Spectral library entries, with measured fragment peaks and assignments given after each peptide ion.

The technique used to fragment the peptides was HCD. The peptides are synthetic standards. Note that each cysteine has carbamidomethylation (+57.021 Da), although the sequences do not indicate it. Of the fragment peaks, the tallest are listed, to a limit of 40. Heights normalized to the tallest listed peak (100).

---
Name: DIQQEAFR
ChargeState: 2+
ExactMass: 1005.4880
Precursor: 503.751
mz_array: [175.12, 183.11, 201.12, 229.12, 240.10, 242.15, 246.14, 257.12, 270.14, 322.19, 339.17, 352.11, 357.18, 363.66, 369.14, 372.18, 372.67, 374.20, 380.69, 381.68, 386.17, 389.70, 393.22, 440.18, 446.24, 451.23, 472.26, 485.24, 495.24, 522.27, 614.28, 632.32, 633.30, 650.33, 743.35, 744.33, 760.37, 761.36, 778.38, 901.45]
intensity_array: [8, 3, 100, 34, 9, 2, 6, 7, 2, 21, 2, 2, 17, 2, 6, 5, 2, 3, 59, 4, 2, 38, 26, 4, 3, 3, 2, 4, 4, 37, 4, 5, 9, 70, 2, 2, 6, 24, 71, 6]
ion: ["y1", null, "a2", "b2", null, "internal IQ", null, "internal QQ", null, "y2", "b3-H2O", null, "b3", null, null, null, null, null, "y6-H2O++", null, "internal QQE", "y6++", "y3", null, "y7++", null, null, "b4", "precursor-NH3++", "y4", "b5", "y5-H2O", "y5-NH3", "y5", null, null, "y6-H2O", "y6-NH3", "y6", null]
Confidence: 99%

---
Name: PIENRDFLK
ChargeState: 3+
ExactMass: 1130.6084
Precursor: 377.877
mz_array: [120.08, 129.10, 130.09, 147.11, 183.15, 199.18, 211.14, 215.14, 260.20, 340.19, 363.18, 372.20, 374.19, 396.72, 407.27, 413.75, 422.72, 430.73, 436.72, 452.24, 461.24, 479.26, 493.26, 502.26, 515.22, 517.79, 628.31, 646.33, 662.29, 725.36, 747.38, 775.37, 792.44, 793.38, 844.43, 860.46, 872.43, 888.46, 906.47, 921.48]
intensity_array: [5, 26, 23, 29, 41, 6, 10, 3, 5, 2, 28, 3, 5, 16, 9, 39, 17, 3, 21, 12, 59, 13, 4, 7, 7, 100, 8, 4, 9, 5, 6, 21, 3, 4, 3, 4, 15, 13, 2, 3]
ion: ["F immonium", "y1-H2O", "y1-NH3", "y1", "a2", null, "b2", null, "y2", "b3", "b6++", "precursor-NH3+++", null, "y6++", "y3", null, null, null, "b7++", "y7-H2O++", "y7++", null, "b8++", null, "internal ENRD", "y8++", null, null, null, "b6", null, null, "y6", null, "a7", null, "b7", null, null, "y7"]
Confidence: 99%

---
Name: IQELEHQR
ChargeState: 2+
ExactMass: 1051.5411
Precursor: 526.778
mz_array: [129.10, 131.12, 147.42, 175.12, 214.15, 225.12, 242.15, 244.17, 258.11, 303.18, 345.82, 354.17, 371.19, 397.20, 406.21, 440.24, 453.21, 456.28, 461.23, 461.72, 470.24, 475.72, 484.28, 509.26, 517.77, 518.23, 518.27, 569.28, 590.62, 613.32, 682.36, 722.38, 750.37, 793.40, 794.39, 805.16, 811.41, 878.44, 922.44, 939.47]
intensity_array: [2, 12, 2, 6, 2, 14, 56, 2, 4, 13, 2, 2, 23, 3, 13, 19, 2, 2, 19, 33, 48, 3, 5, 35, 9, 4, 13, 20, 2, 4, 27, 2, 7, 5, 3, 2, 100, 4, 5, 7]
ion: [null, null, null, "y1", "a2", "b2-NH3", "b2", null, "internal QE", "y2", null, "b3-NH3", "b3", "y6-H2O++", "y6++", "y3", null, "a4", "y7-H2O++", "y7-NH3++", "y7++", null, "b4", null, "precursor-H2O++", null, "precursor-NH3++", "y4", null, "b5", "y5", "a6", "b6", "y6-H2O", "y6-NH3", null, "y6", "b7", "y7-NH3", "y7"]
Confidence: 99%

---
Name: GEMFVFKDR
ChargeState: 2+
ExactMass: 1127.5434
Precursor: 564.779
mz_array: [129.10, 147.11, 175.12, 187.07, 244.09, 290.14, 318.11, 406.23, 418.24, 428.24, 437.19, 465.18, 471.75, 497.78, 506.79, 526.27, 532.77, 533.27, 534.78, 536.27, 536.79, 537.32, 541.79, 542.29, 542.77, 546.78, 547.26, 555.28, 555.79, 556.28, 601.69, 664.38, 803.50, 811.44, 842.43, 883.50, 884.52, 942.50, 954.44, 981.51]
intensity_array: [35, 13, 24, 19, 8, 8, 33, 37, 14, 7, 12, 15, 100, 8, 23, 8, 7, 8, 8, 21, 18, 27, 7, 8, 7, 15, 20, 40, 63, 70, 7, 61, 7, 36, 8, 7, 15, 21, 19, 7]
ion: [null, null, "y1", "b2", null, "y2", "b3", "y6++", "y3", null, "a4", "b4", "y7++", null, null, null, null, null, null, "y8++", null, null, null, null, null, null, null, null, null, null, null, "y5", null, "y6", null, null, null, "y7", "b8", null]
Confidence: 99%